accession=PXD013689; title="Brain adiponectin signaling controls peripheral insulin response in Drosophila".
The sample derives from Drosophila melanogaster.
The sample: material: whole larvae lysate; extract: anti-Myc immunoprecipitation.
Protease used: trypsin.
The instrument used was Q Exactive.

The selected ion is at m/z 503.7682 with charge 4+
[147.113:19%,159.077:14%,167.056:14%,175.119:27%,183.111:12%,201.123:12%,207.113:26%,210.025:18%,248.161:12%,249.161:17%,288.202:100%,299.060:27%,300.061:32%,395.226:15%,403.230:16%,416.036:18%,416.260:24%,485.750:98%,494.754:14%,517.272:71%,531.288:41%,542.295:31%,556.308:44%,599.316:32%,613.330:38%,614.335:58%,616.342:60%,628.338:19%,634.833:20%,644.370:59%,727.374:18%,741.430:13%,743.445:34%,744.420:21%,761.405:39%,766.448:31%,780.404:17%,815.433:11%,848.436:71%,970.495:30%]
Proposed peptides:
#1 RKDVEINDLNAQVNDLR (confidence 0.99)
Chemical formula: C83H142N28O30
Calculated mass: 2011.0447 Da
Mass error: -0.5 ppm
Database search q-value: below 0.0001
Measured neutral mass: 2011.044 Da
Residues the ladder does not order: R1-E5, N7-D8
Assigned peaks: 288.202 [y2] | 485.750 [b8^2] | 517.272 [y4] | 616.342 [y5] | 599.316 [b10^2] | 542.295 [b9^2] | 970.495 [b8] | 175.119 [y1] | 634.833 [b11^2] | 628.338 [b5] | 727.374 [y6-NH3] | 403.230 [y3] | 741.430 [b6] | 815.433 [y7]
Probable co-eluting peptide: AGKIDAPLVLDQLR (3+), giving 416.260 [y3] | 531.288 [y4] | 556.308 [b6] | 644.370 [y5] | 743.445 [y6] | 766.448 [b8]